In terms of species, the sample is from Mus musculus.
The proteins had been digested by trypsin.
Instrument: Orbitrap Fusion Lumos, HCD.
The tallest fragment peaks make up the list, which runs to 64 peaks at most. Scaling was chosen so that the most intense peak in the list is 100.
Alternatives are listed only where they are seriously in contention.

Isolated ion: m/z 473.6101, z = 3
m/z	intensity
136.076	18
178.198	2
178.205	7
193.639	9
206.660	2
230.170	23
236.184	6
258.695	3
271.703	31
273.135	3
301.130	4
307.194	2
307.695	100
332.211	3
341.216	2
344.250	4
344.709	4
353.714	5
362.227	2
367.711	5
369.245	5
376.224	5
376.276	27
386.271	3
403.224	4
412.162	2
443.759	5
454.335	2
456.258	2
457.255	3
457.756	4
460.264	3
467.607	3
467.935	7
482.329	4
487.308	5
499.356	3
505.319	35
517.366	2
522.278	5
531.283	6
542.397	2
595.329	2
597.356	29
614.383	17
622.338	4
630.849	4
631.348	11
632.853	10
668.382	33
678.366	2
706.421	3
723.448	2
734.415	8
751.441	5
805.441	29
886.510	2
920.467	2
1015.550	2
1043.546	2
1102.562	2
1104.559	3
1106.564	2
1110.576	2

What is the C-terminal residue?
Residue: lysine (K).

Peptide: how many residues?
It contains 7 residues.

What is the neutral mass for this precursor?
Neutral mass: 1417.808 Da; formula: (m/z − 1.00728) × 3.

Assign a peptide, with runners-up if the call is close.
(+229.16)-RLDHYEK(+229.16)
Posterior probability: 99%

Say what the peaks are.
376.276 y1
505.319 y2
668.382 y3
805.441 y4
403.224 y4 2+
920.467 y5
386.271 b1
193.639 b1 2+
499.356 b2
614.383 b3
307.695 b3 2+
751.441 b4
376.224 b4 2+
457.756 b5 2+
1043.546 b6
522.278 b6 2+
487.308 y2-H2O
1015.550 y6-H2O
482.329 b2-NH3
597.356 b3-NH3
734.415 b4-NH3
367.711 b4-NH3 2+
723.448 a4
467.607 parent-H2O 3+
467.935 parent-NH3 3+
273.135 internal-HY-CO
301.130 internal-HY
136.076 imm. Y
230.170 whole tag

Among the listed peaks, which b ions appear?
b1, b2, b3, b4, b5 and b6.

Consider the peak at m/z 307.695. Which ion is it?
m/z 307.695 is b3 2+: the first 3 residues (RLD), charge 2+.